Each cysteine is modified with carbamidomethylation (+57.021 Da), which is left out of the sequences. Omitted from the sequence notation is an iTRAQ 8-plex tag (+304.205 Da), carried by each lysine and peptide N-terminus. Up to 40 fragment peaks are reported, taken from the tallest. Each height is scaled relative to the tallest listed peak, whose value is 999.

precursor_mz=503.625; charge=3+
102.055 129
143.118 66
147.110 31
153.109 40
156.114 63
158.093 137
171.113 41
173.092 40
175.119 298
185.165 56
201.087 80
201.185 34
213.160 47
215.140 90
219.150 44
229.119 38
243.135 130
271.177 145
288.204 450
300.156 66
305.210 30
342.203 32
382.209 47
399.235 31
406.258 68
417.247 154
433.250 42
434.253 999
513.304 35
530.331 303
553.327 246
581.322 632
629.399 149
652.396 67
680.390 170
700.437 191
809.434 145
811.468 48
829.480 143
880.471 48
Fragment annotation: [(102.055, "immonium E"), (143.118, "AV-CO internal"), (158.093, "y1-NH3"), (171.113, "AV internal"), (173.092, "EA-CO internal"), (175.119, "y1"), (185.165, "VL-CO internal"), (201.087, "EA internal"), (213.160, "VL internal"), (215.140, "LE-CO internal"), (229.119, "VE internal"), (243.135, "LE internal"), (271.177, "y2-NH3"), (288.204, "y2"), (300.156, "VEA internal"), (305.210, "tag ion"), (342.203, "VLE internal"), (399.235, "y3-H2O"), (406.258, "a1"), (417.247, "y3"), (434.253, "b1"), (513.304, "y4-NH3"), (530.331, "y4"), (553.327, "a2"), (581.322, "b2"), (629.399, "y5"), (652.396, "a3"), (680.390, "b3"), (700.437, "y6"), (809.434, "b4"), (811.468, "y7-H2O"), (829.480, "y7"), (880.471, "b5")]
Likeliest peptide: EFVEAVLELR [confident]
PTMs: only the fixed ones; Molecular formula: C62[13C]7H113N16[15N]O20; Monoisotopic mass: 1507.8553 Da; Matched intensity: 95%; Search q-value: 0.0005; Residues whose order the peaks leave open: none

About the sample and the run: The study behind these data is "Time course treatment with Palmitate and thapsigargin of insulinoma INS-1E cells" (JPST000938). This sample is of Rattus rattus origin. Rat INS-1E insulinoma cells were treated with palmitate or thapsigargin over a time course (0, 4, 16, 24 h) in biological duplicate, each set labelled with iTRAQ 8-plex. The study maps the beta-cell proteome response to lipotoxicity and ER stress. The sample: material: INS-1E insulinoma cells; strain: INS-1E. enzyme=trypsin. The spectra come from LTQ Orbitrap Velos, and fragmentation was by HCD.